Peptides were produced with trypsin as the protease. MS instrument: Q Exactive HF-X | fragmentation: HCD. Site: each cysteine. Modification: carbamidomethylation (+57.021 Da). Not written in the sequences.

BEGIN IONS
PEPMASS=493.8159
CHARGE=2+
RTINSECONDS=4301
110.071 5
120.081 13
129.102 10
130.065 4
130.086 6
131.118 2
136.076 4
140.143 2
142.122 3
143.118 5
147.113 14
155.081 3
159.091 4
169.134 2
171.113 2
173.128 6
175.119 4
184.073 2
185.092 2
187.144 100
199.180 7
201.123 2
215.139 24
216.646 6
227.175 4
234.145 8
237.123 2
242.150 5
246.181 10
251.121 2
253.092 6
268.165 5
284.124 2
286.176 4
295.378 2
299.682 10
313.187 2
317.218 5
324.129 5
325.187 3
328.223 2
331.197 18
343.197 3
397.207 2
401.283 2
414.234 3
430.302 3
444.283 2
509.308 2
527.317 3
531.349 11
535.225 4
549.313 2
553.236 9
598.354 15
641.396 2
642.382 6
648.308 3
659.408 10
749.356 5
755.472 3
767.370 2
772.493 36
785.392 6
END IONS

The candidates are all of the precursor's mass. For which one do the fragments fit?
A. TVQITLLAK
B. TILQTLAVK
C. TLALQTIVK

Answer: B (TILQTLAVK). Matches (b and y ions) = 2 for A, 9 for B and 6 for C.

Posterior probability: 99%
Peak annotations:
- 129.102: y1-H2O
- 130.086: y1-NH3
- 143.118: int AV-CO
- 147.113: y1
- 171.113: int AV
- 187.144: a2
- 199.180: int IL-CO
- 215.139: b2
- 227.175: int IL
- 242.150: int LQ
- 246.181: y2
- 268.165: int TLA-H2O
- 286.176: int TLA
- 317.218: y3
- 325.187: int LQT-H2O
- 328.223: b3
- 343.197: int LQT
- 414.234: int QTLA
- 430.302: y4
- 531.349: y5
- 641.396: y6-H2O
- 642.382: y6-NH3
- 659.408: y6
- 755.472: y7-NH3
- 772.493: y7
Likely co-fragmented peptide: DHAAGTITLPGLPSK/3 at m/z 493.27, with y2 234.145, b2 253.092, b3 324.129, y3 331.197, y4 444.283, b6 553.236, y6 598.354, b8 767.370